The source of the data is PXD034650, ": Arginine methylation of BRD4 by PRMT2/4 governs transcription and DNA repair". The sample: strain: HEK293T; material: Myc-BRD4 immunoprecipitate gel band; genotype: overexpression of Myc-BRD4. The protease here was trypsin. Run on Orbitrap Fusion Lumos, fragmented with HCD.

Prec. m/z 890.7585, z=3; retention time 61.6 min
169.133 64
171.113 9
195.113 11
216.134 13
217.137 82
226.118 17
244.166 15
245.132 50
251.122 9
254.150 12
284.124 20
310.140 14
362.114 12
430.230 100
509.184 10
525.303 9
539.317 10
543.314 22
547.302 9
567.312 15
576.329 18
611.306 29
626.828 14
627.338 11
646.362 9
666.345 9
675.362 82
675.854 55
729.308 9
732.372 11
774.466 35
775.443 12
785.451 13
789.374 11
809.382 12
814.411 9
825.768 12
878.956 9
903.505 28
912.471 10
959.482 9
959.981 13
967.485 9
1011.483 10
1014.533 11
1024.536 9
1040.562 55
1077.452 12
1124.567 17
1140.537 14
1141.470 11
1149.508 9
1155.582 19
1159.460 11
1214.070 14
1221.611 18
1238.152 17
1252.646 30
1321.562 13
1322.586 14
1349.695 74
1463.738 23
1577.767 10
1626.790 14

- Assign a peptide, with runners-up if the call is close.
  LMFSNC[Carbamidomethyl]YKYNPPDHEVVAMARK
Assignment confidence: 99%

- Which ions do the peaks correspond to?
  171.113: VA internal, 195.113: PP internal, 217.137: a2, 245.132: b2, 310.140: PPD internal, 362.114: SNC[Carbamidomethyl] internal, 576.329: y5, 626.828: y11++, 666.345: y12-H2O++, 675.362: y12++, 732.372: y13++, 774.466: y7, 809.382: y20+++, 903.505: y8, 959.482: y16++, 959.981: y16++ iso1, 1040.562: y9, 1155.582: y10, 1252.646: y11, 1321.562: b10, 1349.695: y12, 1463.738: y13, 1626.790: y14